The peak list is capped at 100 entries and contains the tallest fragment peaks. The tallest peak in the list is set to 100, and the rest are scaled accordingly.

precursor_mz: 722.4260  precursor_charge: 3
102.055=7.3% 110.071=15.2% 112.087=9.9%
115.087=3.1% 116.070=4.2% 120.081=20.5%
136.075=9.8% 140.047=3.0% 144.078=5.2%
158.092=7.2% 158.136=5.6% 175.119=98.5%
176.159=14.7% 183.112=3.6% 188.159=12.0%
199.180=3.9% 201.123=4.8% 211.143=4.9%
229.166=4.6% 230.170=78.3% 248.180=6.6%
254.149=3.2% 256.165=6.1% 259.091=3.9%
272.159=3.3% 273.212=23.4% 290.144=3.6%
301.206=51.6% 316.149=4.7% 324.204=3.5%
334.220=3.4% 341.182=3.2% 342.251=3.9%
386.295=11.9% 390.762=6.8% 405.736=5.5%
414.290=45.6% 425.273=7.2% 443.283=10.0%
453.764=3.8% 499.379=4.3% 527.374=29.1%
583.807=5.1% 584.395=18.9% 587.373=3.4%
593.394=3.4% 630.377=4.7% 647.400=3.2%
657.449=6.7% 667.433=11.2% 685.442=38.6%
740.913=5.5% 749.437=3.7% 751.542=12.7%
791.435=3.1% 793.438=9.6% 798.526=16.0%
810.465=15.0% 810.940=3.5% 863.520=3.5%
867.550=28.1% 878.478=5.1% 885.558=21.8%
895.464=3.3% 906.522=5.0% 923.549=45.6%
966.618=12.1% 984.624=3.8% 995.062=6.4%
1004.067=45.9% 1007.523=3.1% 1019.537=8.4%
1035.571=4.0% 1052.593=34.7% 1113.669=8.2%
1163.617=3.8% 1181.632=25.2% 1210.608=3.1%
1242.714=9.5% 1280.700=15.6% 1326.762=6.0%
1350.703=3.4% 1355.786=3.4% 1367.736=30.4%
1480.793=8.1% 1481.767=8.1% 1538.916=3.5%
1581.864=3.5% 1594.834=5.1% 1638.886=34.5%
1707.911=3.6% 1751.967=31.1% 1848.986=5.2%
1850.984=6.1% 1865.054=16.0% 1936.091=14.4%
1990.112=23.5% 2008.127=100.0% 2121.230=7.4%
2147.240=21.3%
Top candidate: [TMT6plex]-AILGTLSVEEIYK[TMT6plex]DR
Reliability: confident
PTMs: a TMT 6/10/11-plex tag on the N-terminus and a TMT 6/10/11-plex tag on K13; Elemental formula: C92[13C]8H167N21[15N]2O29; Explained intensity: 66%; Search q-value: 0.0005; Protein match: Band 7 domain-containing protein (NEMVEDRAFT_v1g189130, A7SF43); Protein positions: 113-127; Measured neutral mass: 2164.256 Da
Matched peaks:
  175.119 y1
  230.170 tag ion
  301.206 b1
  414.290 b2
  923.549 y5
  685.442 b5
  1052.593 y6
  1638.886 y12
  1751.967 y13
  1367.736 y9
  527.374 b3
  867.550 b7-H2O
  1181.632 y7
  273.212 a1
  885.558 b7
  584.395 b4
  1865.054 y14
  798.526 b6
  1280.700 y8
  810.465 y4
  966.618 b8-H2O
  386.295 a2
  667.433 b5-H2O
  112.087 imm. R-NH3
  136.075 imm. Y
  793.438 y4-NH3
  1242.714 b10
  1113.669 b9
  102.055 imm. E
  158.092 y1-NH3
  657.449 a5
  740.913 y10++
  405.736 y4++
  906.522 y5-NH3
  201.123 int. LS
  630.377 y3-NH3
  316.149 int. SVE
  499.379 a3
  1035.571 y6-NH3
  259.091 int. EE
  984.624 b8
  453.764 y5-NH3++
  1163.617 y7-H2O
  749.437 int. IYK[TMT6plex]D
  183.112 int. LS-H2O
  290.144 y2
  1581.864 y11
  324.204 y3++
  810.940 y12-H2O++
  1350.703 y9-NH3
  1355.786 b11
  272.159 int. LGT
  254.149 int. LGT-H2O
  647.400 y3
  791.435 y11++

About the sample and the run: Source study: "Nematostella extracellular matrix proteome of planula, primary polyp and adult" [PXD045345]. The origin of the sample is Nematostella vectensis. Sample conditions: material: decellularized mesoglea (extracellular matrix). The digestion used trypsin. The instrument in this experiment was Q Exactive.